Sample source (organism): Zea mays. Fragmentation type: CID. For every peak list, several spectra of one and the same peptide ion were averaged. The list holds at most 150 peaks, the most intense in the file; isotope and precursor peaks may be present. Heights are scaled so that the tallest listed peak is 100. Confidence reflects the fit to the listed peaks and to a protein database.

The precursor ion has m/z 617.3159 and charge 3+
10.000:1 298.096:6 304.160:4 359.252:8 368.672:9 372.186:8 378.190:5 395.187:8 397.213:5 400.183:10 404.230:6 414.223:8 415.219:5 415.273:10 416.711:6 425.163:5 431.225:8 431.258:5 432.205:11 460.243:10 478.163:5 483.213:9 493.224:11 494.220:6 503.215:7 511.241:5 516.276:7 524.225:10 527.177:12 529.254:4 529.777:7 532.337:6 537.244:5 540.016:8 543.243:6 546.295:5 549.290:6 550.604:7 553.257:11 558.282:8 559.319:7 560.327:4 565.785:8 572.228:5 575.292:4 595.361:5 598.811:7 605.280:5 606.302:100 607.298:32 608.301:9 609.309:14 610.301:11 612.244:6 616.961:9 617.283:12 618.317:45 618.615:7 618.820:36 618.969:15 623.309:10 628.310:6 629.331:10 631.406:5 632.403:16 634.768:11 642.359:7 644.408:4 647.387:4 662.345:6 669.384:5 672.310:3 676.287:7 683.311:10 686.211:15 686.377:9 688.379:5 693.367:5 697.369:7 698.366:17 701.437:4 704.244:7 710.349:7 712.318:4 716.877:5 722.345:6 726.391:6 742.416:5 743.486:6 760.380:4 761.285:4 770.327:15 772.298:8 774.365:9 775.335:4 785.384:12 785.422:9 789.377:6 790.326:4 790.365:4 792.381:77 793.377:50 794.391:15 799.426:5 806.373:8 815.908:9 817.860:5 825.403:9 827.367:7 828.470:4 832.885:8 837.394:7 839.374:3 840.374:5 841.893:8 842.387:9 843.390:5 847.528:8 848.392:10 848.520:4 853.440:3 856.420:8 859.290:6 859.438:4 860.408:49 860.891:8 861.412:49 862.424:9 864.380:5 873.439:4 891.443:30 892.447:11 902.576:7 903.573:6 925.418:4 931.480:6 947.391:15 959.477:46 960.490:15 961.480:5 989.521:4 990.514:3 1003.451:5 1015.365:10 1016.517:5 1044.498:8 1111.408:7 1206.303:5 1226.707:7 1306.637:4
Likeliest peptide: N[+0.9840]GDLKPYAVVWIDSGSK, probability 90%
PTMs: deamidation on N1; Theoretical neutral mass: 1848.9258 Da; Intensity explained: 40%; Backbone bonds with an ion: 8 of 16
Ions assigned:
| m/z | ion |
|---|---|
| 378.190 | y_4 |
| 493.224 | y_5 |
| 606.302 | y_6 |
| 792.381 | y_7 |
| 891.443 | y_8 |
| 529.254 | b_5 |
| 789.377 | b_7 |
| 395.187 | b_7^2+ |
| 860.408 | b_8 |
| 959.477 | b_9 |
| 529.777 | b_10^2+ |
| 774.365 | y_7-H2O |
| 775.335 | y_7-NH3 |
| 873.439 | y_8-H2O |
| 1044.498 | y_10-NH3 |
| 716.877 | y_13-NH3^2+ |
| 859.438 | y_16-NH3^2+ |
| 511.241 | b_5-H2O |
| 842.387 | b_8-H2O |
| 931.480 | a_9 |
| 431.225 | internal-PYAV |
| 494.220 | y_5 iso1 |
| 607.298 | y_6 iso1 |
| 608.301 | y_6 iso2 |
| 793.377 | y_7 iso1 |
| 794.391 | y_7 iso2 |
| 843.390 | b_8-H2O iso1 |
| 861.412 | b_8 iso1 |
| 862.424 | b_8 iso2 |
| 892.447 | y_8 iso1 |
| 960.490 | b_9 iso1 |
| 961.480 | b_9 iso2 |